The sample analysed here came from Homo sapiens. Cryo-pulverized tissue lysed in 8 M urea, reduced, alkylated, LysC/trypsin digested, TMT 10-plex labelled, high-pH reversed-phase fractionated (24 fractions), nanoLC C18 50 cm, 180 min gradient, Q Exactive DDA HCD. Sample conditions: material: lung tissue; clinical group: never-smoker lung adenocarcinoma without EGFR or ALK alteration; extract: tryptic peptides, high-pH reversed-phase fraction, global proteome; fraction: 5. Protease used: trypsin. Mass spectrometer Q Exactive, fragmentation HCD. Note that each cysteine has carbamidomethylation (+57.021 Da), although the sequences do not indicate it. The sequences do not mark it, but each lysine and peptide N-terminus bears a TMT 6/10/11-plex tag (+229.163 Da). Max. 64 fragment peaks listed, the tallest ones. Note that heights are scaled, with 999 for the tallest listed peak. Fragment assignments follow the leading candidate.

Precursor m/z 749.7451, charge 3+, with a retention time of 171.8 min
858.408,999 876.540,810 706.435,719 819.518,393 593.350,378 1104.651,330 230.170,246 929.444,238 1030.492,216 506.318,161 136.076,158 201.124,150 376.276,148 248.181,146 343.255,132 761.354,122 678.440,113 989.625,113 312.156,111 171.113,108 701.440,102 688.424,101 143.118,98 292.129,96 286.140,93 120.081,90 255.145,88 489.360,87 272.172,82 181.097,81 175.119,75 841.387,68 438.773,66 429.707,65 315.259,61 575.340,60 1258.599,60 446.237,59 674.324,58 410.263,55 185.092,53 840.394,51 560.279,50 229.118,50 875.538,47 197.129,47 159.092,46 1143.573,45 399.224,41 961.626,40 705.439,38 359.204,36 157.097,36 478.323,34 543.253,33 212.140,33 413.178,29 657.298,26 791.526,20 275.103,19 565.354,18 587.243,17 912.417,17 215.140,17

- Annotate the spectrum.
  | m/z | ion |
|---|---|
| 136.08 | imm Y |
| 143.12 | int LG-CO |
| 157.10 | int PS-CO |
| 171.11 | int LG |
| 175.12 | y1 |
| 185.09 | int PS |
| 197.13 | int LT-H2O |
| 201.12 | int SL |
| 215.14 | int LT |
| 229.12 | int ID |
| 230.17 | cleaved tag |
| 255.15 | y2-NH3 |
| 272.17 | y2 |
| 286.14 | int GID |
| 315.26 | a1 |
| 343.26 | b1 |
| 359.20 | y3 |
| 399.22 | int LGID |
| 413.18 | int PSNN |
| 429.71 | y8^2 |
| 446.24 | y4 |
| 478.32 | a2 |
| 506.32 | b2 |
| 543.25 | y5-NH3 |
| 560.28 | y5 |
| 565.35 | a3 |
| 575.34 | b3-H2O |
| 587.24 | int PSNNSS |
| 593.35 | b3 |
| 657.30 | y6-NH3 |
| 674.32 | y6 |
| 678.44 | a4 |
| 688.42 | b4-H2O |
| 706.44 | b4 |
| 761.35 | y7 |
| 791.53 | a5 |
| 819.52 | b5 |
| 840.39 | y8-H2O |
| 841.39 | y8-NH3 |
| 858.41 | y8 |
| 876.54 | b6 |
| 912.42 | y9-NH3 |
| 929.44 | y9 |
| 961.63 | a7 |
| 989.63 | b7 |
| 1030.49 | y10 |
| 1104.65 | b8 |
| 1143.57 | y11 |
| 1258.60 | y12 |

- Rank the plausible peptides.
  LYSLLGIDLTAPSNNSSPR
Assignment confidence: 99%
Could also be: none found

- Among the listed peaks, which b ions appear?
  b1, b2, b3, b4, b5, b6, b7 and b8.

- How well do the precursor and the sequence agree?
  The theoretical m/z is 749.7443, which gives an error of +1.1 ppm.